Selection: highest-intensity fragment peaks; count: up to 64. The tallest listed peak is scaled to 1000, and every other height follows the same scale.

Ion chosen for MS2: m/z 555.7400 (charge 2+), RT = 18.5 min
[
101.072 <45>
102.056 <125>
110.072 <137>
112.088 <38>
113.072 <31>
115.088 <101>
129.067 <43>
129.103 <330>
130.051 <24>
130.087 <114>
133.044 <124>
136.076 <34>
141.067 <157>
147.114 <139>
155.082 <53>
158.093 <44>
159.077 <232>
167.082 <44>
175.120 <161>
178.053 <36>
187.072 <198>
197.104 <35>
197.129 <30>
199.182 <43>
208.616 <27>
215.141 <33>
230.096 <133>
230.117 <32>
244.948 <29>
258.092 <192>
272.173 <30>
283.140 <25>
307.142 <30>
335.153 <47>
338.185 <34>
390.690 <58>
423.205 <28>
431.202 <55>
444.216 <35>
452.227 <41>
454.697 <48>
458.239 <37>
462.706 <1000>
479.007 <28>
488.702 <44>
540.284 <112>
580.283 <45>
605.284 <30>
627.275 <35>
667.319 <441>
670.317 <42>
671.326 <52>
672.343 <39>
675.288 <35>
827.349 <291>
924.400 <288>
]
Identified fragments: y_1 = 175.120; y_2 = 338.185; y_3 = 452.227; y_4 = 580.283; y_5 = 667.319; y_6 = 827.349; y_7 = 924.400; y_7(2+) = 462.706; b_2 = 187.072; y_1-17 = 158.093; a_2 = 159.077; internal-PC[Carbamidomethyl]-28 = 230.096; internal-PC[Carbamidomethyl] = 258.092; imm(Q) = 101.072; imm(R-17) = 112.088; imm(C(cam)) = 133.044; imm(Y) = 136.076
Hits:
* GQ[Deamidated]PC[Carbamidomethyl]SQNYR | secure, 99%
Formula: C44H67N15O17S
Error: +8.5 ppm
Intensity explained: 58%
Cleavages seen: 7 of 8
Protein match: Inorganic pyrophosphatase 2, mitochondrial (PPA2, Q9H2U2)
Residues: 41-49
Stretches of unproven order: G1-Q2

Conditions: In terms of species, the sample is from Homo sapiens. Experimental condition: method: Q Exactive, LC-MS/MS. The enzyme used for digestion was trypsin. Precursor fragmentation: HCD.